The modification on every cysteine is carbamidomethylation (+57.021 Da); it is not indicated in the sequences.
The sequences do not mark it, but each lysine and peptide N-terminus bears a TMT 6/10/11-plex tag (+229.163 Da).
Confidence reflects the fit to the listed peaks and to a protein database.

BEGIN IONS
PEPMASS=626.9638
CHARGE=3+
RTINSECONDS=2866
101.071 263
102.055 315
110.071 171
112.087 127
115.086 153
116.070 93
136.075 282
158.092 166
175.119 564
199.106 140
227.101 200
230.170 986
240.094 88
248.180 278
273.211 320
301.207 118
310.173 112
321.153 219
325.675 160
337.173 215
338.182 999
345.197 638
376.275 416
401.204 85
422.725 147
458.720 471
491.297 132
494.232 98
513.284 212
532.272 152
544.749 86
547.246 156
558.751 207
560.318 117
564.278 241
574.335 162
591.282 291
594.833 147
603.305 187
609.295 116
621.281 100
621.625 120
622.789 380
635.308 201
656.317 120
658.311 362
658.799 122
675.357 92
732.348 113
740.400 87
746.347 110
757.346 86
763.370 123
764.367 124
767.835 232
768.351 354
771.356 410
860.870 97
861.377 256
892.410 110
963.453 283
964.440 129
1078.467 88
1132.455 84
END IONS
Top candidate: N(+0.98)GRDQDAEQAPEYR [near certain]
Modified residues: deamidation on N1 | Formula: C74[13C]4H120N23[15N]O30 | Precursor error: -0.6 ppm | Explained intensity: 63% | Measured neutral mass: 1877.870 Da | Order taken from the database: G2-D4, P11-E12
Fragment assignments: y1 175.119, y2 338.182, y4 564.278, y5 635.308, y6 763.370, y7 892.410, y8 963.453, y9 1078.467, y13 2+ 767.835, b1 345.197, b4 2+ 337.173, b5 2+ 401.204, b6 2+ 458.720, b7 2+ 494.232, b8 2+ 558.751, b9 2+ 622.789, b10 2+ 658.311, b12 2+ 771.356, y1-NH3 158.092, y2-NH3 321.153, y4-NH3 547.246, y6-NH3 746.347, b4-NH3 656.317, precursor-NH3 3+ 621.281, internal-PE-CO 199.106, internal-PE 227.101, immonium Q 101.071, immonium E 102.055, immonium R-NH3 112.087, immonium Y 136.075, cleaved tag 230.170

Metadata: Origin (species): Canis lupus familiaris. Experimental condition: material: cerebrospinal fluid. Proteolysis was carried out with trypsin. Spectra from Q Exactive Plus.